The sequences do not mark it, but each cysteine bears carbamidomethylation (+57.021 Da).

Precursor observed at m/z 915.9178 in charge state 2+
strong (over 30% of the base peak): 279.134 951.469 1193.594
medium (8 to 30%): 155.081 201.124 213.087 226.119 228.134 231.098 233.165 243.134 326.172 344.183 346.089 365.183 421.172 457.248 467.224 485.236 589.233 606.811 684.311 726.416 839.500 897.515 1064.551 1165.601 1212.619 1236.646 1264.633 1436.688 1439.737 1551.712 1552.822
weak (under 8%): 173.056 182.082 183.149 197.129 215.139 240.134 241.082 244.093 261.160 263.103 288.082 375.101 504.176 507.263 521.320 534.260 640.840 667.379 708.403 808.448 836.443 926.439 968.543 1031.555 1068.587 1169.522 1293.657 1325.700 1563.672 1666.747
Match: GPLPRWEDIEAGDDNF - 0.99
Monoisotopic mass: 1829.8220 Da | Precursor mass error: -0.5 ppm | Share of listed intensity explained: 36% | Bonds covered: 10 of 15 | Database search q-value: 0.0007 | Protein: La-related protein 1 (larp-1, D5MCN2) | Protein's organism: Caenorhabditis elegans | Neutral mass: 1829.821 Da | Cleavage: one end was not made by the enzyme
Explained peaks: {"1563.672": "y13", "155.081": "b2 +GP", "521.320": "b5 +LPR", "836.443": "b7 +WE", "951.469": "b8 +D", "1064.551": "b9 +I", "1193.594": "b10 +E", "1264.633": "b11 +A", "1436.688": "b13 +GD", "1551.712": "b14 +D", "263.103": "y2-NH3", "808.448": "a7", "1165.601": "a10", "1236.646": "a11", "244.093": "internal AGD", "288.082": "internal GDD", "684.311": "internal PRWED"}

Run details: Source species: Caenorhabditis elegans. Meiotic nuclei isolated from young adults; anti-HA immunoprecipitation of SYP-4::HA, SDS-PAGE, in-gel trypsin or chymotrypsin digestion; nanoLC C18 (HSS T3) coupled to Orbitrap Fusion Lumos, positive mode, data-dependent MS/MS; Mascot search with phospho (STY). Recorded for this sample: strain: syp-4::ha(ie29); gfp::cosa-1(meIs8); genotype: HA-tagged SYP-4, GFP-tagged COSA-1; material: meiotic nuclei from germline; time: young adult (48 hours after L1); medium: peptone-enriched nematode growth medium with E. coli OP50; treatment: bait: anti-HA antibody (SYP-4::HA); extract: anti-HA immunoprecipitation, in-gel digestion. Proteins were subjected to digestion with chymotrypsin.